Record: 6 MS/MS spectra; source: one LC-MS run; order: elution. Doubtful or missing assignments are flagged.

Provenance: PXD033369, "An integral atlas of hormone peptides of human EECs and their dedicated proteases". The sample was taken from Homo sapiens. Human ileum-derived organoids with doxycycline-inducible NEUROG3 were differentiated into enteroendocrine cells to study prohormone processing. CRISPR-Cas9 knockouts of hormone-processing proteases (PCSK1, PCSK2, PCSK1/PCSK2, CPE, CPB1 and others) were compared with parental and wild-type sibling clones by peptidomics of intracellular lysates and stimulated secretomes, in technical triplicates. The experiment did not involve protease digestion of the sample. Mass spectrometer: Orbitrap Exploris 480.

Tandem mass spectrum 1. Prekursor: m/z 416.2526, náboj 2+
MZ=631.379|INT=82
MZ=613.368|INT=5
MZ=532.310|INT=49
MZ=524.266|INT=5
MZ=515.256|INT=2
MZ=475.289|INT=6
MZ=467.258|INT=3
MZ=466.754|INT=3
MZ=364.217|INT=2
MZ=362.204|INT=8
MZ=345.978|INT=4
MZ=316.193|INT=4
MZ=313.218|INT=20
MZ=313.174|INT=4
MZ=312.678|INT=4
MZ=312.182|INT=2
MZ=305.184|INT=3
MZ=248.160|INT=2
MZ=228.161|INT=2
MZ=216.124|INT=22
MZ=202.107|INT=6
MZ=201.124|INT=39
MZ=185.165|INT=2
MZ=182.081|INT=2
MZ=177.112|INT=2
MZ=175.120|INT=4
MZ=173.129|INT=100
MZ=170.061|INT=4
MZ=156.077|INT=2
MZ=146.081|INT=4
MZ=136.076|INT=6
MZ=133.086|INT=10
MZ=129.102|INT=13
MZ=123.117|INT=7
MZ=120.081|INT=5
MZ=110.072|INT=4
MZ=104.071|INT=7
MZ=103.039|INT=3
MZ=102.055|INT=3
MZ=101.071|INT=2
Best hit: SLVGLGGTK
Reliability: very strong
Identified fragments: 248.160 = y2+ | 305.184 = y3+ | 362.204 = y4+ | 475.289 = y5+ | 532.310 = y6+ | 631.379 = y7+ | 316.193 = y7++ | 201.124 = b2+ | 129.102 = y1-H2O+ | 613.368 = y7-H2O+ | 173.129 = a2+

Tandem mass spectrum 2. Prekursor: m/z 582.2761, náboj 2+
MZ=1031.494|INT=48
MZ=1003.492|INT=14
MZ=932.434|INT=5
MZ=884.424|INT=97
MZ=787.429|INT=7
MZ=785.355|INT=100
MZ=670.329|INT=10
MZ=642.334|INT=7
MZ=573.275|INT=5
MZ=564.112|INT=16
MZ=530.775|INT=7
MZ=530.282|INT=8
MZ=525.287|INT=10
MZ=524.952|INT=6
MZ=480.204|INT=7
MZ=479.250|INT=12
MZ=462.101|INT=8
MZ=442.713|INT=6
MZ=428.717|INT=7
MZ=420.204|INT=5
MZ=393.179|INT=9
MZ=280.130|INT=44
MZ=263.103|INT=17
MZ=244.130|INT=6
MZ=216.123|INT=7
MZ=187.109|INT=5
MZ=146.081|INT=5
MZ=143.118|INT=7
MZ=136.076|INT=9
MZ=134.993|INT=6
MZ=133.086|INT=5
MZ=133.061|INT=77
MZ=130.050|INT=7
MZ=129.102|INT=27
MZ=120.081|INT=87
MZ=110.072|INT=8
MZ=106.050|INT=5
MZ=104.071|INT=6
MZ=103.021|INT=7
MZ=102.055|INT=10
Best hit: GNDRNIDVFN
Reliability: strong
Identified fragments: 133.061 = y1+ | 280.130 = y2+ | 670.329 = b6+ | 785.355 = b7+ | 393.179 = b7++ | 884.424 = b8+ | 442.713 = b8++ | 1031.494 = b9+ | 263.103 = y2-NH3+ | 642.334 = a6+ | 1003.492 = a9+ | 573.275 = precursor-H2O++ | 120.081 = imm. F

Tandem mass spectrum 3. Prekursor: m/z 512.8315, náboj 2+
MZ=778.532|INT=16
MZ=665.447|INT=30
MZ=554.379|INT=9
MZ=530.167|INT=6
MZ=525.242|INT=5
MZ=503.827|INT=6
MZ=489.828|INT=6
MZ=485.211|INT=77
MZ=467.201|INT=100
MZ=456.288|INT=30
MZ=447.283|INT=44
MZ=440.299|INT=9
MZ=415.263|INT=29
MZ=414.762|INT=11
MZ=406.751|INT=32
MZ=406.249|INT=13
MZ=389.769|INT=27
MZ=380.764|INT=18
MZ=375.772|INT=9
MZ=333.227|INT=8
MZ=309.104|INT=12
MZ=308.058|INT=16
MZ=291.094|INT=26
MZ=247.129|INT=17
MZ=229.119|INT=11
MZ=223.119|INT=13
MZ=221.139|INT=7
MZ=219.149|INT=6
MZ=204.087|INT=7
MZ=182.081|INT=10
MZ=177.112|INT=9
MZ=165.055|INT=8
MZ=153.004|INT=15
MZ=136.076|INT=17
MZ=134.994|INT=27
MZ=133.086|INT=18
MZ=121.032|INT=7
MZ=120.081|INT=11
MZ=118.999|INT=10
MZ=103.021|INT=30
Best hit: LARVPKLDL
Reliability: strong
Identified fragments: 247.129 = y2+ | 456.288 = y8++ | 440.299 = b4+ | 665.447 = b6+ | 333.227 = b6++ | 778.532 = b7+ | 389.769 = b7++ | 447.283 = b8++ | 229.119 = y2-H2O+ | 380.764 = b7-H2O++ | 503.827 = precursor-H2O++

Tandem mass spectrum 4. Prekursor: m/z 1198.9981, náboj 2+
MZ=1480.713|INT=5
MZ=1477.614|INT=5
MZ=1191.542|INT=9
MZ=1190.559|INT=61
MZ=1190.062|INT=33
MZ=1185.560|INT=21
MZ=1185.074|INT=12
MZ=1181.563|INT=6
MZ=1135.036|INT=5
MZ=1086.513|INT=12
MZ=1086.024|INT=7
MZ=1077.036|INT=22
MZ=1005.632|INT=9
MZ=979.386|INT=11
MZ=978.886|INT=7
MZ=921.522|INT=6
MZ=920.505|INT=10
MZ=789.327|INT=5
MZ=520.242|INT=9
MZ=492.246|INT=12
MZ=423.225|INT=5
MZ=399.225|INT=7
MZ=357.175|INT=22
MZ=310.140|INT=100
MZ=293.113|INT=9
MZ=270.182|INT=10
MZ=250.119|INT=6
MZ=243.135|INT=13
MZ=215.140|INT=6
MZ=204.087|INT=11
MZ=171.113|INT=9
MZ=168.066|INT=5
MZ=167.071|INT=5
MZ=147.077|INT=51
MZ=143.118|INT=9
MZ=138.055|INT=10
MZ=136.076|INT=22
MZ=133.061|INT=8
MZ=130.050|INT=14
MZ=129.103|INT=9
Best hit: none found

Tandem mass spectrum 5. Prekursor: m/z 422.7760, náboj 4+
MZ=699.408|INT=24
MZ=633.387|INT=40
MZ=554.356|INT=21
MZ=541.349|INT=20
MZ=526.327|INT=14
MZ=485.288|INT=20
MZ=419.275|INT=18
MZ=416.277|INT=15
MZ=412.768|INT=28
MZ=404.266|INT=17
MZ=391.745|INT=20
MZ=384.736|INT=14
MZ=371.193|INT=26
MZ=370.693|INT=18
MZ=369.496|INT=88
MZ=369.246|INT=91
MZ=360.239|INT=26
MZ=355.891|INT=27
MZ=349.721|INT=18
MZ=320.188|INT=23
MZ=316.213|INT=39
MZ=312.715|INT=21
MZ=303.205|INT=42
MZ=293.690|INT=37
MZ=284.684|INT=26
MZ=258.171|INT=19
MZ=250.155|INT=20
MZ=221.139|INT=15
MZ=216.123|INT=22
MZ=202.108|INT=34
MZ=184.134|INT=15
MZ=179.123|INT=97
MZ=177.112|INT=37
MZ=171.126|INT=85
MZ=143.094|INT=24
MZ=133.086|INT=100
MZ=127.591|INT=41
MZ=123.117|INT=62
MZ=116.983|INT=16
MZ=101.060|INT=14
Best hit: unknown

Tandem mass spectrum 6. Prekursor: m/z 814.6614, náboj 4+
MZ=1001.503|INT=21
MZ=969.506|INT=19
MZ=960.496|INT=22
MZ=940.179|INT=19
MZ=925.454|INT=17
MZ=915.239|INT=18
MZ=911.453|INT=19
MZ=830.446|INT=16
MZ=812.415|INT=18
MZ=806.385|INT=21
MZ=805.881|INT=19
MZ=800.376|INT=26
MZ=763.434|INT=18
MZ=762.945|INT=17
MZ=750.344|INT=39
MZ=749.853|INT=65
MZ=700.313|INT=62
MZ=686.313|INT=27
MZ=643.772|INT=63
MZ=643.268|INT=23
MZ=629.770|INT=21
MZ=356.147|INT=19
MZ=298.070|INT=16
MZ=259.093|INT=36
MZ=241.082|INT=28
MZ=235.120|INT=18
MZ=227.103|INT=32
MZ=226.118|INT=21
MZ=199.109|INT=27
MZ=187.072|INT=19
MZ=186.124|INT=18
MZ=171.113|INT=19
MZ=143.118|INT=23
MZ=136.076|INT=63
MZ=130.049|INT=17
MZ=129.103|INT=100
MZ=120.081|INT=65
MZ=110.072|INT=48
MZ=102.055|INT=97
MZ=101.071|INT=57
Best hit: none found